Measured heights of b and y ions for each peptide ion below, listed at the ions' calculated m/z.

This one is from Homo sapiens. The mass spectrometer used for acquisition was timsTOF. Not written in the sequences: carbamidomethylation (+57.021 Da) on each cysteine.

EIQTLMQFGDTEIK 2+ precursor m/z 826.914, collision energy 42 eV
371.193	63	b3
472.240	41	b4
490.287	67	y4
585.324	34	b5
605.314	59	y5
662.336	19	y6
716.365	28	b6
809.404	40	y7
937.463	17	y8
1068.503	100	y9
1181.587	36	y10
1264.588	35	b11
1282.635	45	y11
1410.693	28	y12

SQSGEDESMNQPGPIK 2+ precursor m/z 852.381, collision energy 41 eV
216.098	96	b2
303.130	87	b3
489.194	49	b5
511.324	100	y5
604.221	71	b6
639.382	9	y6
753.425	69	y7
820.296	50	b8
884.466	37	y8
951.336	39	b9
1100.541	100	y10
1193.438	41	b11
1215.567	57	y11
1344.610	73	y12

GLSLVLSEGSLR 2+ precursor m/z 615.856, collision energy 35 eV
432.257	50	y4
470.297	26	b5
561.299	36	y5
648.331	63	y6
761.415	38	y7
860.484	100	y8
973.568	6	y9
1060.600	56	y10

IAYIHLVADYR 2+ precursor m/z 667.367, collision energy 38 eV
338.182	48	y2
348.192	100	b3
453.209	44	y3
598.335	22	b5
623.315	19	y5
711.419	46	b6
736.399	41	y6
873.458	78	y7
986.542	19	y8